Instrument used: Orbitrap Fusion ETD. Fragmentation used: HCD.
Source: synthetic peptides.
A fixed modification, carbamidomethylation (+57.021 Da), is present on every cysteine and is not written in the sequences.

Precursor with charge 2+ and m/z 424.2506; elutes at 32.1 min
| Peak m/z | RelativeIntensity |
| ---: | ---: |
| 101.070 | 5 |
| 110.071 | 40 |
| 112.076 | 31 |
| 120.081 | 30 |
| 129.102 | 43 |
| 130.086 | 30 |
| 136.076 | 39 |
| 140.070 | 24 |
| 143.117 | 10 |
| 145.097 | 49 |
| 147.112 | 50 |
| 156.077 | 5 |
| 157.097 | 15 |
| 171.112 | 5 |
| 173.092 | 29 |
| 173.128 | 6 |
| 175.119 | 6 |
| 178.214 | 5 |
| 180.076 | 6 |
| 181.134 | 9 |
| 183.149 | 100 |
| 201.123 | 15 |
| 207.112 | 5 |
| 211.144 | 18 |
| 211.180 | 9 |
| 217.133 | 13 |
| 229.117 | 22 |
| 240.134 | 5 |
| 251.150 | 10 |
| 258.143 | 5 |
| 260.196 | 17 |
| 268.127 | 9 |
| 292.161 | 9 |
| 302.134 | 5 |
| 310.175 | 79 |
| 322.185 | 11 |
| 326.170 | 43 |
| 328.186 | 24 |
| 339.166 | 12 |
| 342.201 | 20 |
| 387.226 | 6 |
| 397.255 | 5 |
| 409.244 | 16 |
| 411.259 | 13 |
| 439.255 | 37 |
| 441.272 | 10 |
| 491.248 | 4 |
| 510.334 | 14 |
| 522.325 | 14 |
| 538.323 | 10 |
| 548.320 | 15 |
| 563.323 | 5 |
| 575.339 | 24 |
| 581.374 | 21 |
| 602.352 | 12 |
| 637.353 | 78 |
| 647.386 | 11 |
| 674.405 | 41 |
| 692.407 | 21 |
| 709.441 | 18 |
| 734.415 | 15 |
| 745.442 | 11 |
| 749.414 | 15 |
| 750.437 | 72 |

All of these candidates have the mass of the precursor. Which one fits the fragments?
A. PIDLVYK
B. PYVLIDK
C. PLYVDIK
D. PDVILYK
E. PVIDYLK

Answer: A

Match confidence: 99%
Annotated peaks: 129.102 y1-H2O; 130.086 y1-NH3; 136.076 imm(Y); 147.112 y1; 183.149 a2; 201.123 internal-ID-CO; 211.144 b2; 229.117 internal-ID; 292.161 y2-H2O; 310.175 y2; 326.170 b3; 328.186 internal-DLV; 342.201 internal-IDL; 409.244 y3; 411.259 a4; 439.255 b4; 441.272 internal-IDLV; 491.248 internal-DLVY; 510.334 a5; 522.325 y4; 538.323 b5; 637.353 y5; 750.437 y6